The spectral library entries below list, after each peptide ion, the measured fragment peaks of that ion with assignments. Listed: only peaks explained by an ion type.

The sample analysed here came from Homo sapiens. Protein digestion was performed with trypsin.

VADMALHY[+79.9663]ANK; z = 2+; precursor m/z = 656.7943
286.1407 [380] (b3)
460.2200 [321] (a5)
488.2151 [59] (b5)
514.2252 [277] (y8^2)
571.7400 [915] (y9^2)
601.2969 [282] (b6)
647.7874 [610] (precursor-H2O^2)
648.2749 [213] (precursor-NH3^2)
712.2805 [1000] (y5)
738.3649 [131] (b7)
808.3424 [124] (y6-NH3)
825.3635 [183] (y6)
879.3751 [174] (y7-NH3)
896.3960 [646] (y7)
1027.4474 [174] (y8)
1052.4261 [626] (b9)
1142.4825 [228] (y9)
Estimated probability: 0.99

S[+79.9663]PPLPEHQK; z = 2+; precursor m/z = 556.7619
264.1326 [67] (b3-H3PO4)
275.1666 [25] (y2)
308.1969 [20] (internal-PPL)
377.2152 [34] (b4-H3PO4)
412.2315 [19] (y3)
424.7336 [58] (y7^2)
473.2608 [141] (y8^2)
477.2435 [24] (internal-LPEH)
507.7740 [1000] (precursor-H3PO4^2)
638.3304 [228] (y5)
671.3528 [24] (internal-PPLPEH)
733.4073 [26] (y6-H2O)
740.3757 [18] (b7-H3PO4)
751.4091 [275] (y6)
838.3485 [22] (b7)
848.4619 [368] (y7)
868.4359 [30] (b8-H3PO4)
945.5103 [17] (y8)
Estimated probability: 0.99